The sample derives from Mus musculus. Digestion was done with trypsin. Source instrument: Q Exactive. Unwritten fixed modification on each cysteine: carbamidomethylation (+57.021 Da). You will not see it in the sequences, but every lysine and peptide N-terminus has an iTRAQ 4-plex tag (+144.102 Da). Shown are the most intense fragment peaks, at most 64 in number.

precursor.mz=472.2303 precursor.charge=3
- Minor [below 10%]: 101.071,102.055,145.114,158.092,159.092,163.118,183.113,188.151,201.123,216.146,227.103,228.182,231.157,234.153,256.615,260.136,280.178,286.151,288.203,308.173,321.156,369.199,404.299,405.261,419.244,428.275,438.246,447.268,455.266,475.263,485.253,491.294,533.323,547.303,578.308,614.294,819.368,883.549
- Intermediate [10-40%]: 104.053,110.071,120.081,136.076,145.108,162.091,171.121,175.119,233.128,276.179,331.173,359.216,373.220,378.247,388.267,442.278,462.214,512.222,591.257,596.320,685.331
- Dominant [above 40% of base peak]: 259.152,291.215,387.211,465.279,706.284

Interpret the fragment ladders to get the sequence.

Charge 3+ and m/z 472.2303 put the neutral mass of the precursor at 1413.669 Da.

Take water plus a proton (19.018) as the start and read the y series from the C-terminus:
y1 291.215: +272.197 = K(+144.10)
y2 378.247: +87.032 = S
y3 465.279: +87.032 = S
y4 596.320: +131.041 = M
Spacing between the final y ion and MH+: 818.36 = an unassigned stretch

b ladder from the N-terminus, baseline proton = 1.007:
b1 216.146: +215.139 = A with the terminal +144.10
b2 331.173: +115.027 = D
b3 462.214: +131.041 = M
b4 591.257: +129.043 = E
b5 706.284: +115.027 = D
b6 819.368: +113.084 = L/I

Answer: the peptide is ADMEDLMSSK, with calculated mass 1413.672 Da. These steps cannot tell L from I.

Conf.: 99%
Assignments: 291.215 y(1) +K, 378.247 y(2) +S, 465.279 y(3) +S, 596.320 y(4) +M, 216.146 b(1) +A, 331.173 b(2) +D, 462.214 b(3) +M, 591.257 b(4) +E, 706.284 b(5) +D, 819.368 b(6) +L, 447.268 y(3)-H2O, 578.308 y(4)-H2O, 188.151 a(1), 102.055 Imm-E, 104.053 Imm-M, 145.108 tag ion